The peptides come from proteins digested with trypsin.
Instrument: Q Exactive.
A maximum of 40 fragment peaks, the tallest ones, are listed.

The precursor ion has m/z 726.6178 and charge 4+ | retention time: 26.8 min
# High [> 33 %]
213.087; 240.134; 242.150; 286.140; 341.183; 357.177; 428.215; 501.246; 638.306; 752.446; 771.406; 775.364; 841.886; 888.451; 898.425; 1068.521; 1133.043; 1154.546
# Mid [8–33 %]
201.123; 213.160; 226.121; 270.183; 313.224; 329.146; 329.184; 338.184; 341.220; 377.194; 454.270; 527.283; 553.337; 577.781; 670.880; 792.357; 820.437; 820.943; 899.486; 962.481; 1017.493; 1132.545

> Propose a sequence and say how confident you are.
ADVAAVLGAPDKIVEANDHEIHHYYR
Match confidence: 99%

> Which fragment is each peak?
int PD = 213.09, int VL = 213.16, int GAP = 226.12, int VAA = 242.15, int VLG = 270.18, b3 = 286.14, a4 = 329.18, y2 = 338.18, int PDK = 341.18, int VAAV = 341.22, b4 = 357.18, b5 = 428.22, int PDKI = 454.27, y3 = 501.25, b6 = 527.28, int PDKIV = 553.34, y8(2+) = 577.78, y4 = 638.31, y5 = 775.36, y12(2+) = 792.36, y13(2+) = 841.89, y6 = 888.45, y14(2+) = 898.43, y15(2+) = 962.48, y7 = 1017.49, y17(2+) = 1068.52, y19(2+) = 1132.55, y19(2+) iso1 = 1133.04, y8 = 1154.55

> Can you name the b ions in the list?
b3, b4, b5 and b6.

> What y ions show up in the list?
y2, y3, y4, y5, y6, y7, y8, y12, y13, y14, y15, y17 and y19.

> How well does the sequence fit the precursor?
The error is +2.0 ppm relative to the theoretical m/z of 726.6163.

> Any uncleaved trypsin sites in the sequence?
Yes, 1; the enzyme did not cut after K12.